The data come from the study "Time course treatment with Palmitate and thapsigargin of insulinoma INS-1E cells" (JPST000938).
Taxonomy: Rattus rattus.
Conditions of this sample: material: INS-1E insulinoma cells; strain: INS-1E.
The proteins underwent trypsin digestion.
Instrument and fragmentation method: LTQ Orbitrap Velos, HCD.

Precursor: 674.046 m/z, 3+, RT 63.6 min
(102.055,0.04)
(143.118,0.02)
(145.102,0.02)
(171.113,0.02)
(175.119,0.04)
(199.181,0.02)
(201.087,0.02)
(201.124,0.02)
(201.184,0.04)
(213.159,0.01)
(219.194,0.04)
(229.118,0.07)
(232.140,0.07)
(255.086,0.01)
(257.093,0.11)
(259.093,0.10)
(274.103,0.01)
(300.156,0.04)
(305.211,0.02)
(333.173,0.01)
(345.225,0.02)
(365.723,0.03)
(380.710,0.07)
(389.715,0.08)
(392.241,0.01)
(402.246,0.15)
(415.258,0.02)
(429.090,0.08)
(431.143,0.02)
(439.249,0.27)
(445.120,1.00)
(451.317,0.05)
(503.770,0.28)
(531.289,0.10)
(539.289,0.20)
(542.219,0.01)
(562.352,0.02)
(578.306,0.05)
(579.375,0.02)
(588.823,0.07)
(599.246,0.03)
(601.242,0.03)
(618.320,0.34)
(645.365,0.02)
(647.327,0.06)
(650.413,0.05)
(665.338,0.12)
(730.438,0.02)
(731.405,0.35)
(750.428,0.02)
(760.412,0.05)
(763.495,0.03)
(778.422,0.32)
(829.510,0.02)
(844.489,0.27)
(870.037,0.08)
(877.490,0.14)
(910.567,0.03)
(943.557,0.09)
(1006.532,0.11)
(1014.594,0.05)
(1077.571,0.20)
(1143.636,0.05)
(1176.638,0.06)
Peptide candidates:
  (+304.21)-SADSLVEAVLISEGLGR (0.99)
Calculated mass: 2019.1155 Da
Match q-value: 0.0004
Peaks accounted for:
175.119,y1
232.140,y2
345.225,y3
402.246,y4
531.289,y5
618.320,y6
731.405,y7
844.489,y8
943.557,y9
1014.594,y10
1143.636,y11
392.241,b1
578.306,b3
665.338,b4
778.422,b5
877.490,b6
1006.532,b7
1077.571,b8
1176.638,b9
647.327,b4-H2O
760.412,b5-H2O
750.428,a5
143.118,AV-CO internal
171.113,AV internal
201.087,EA internal
201.124,SL internal
213.159,LV internal
229.118,VE internal
274.103,ADS internal
300.156,VEA internal
102.055,imm. E
305.211,tag ion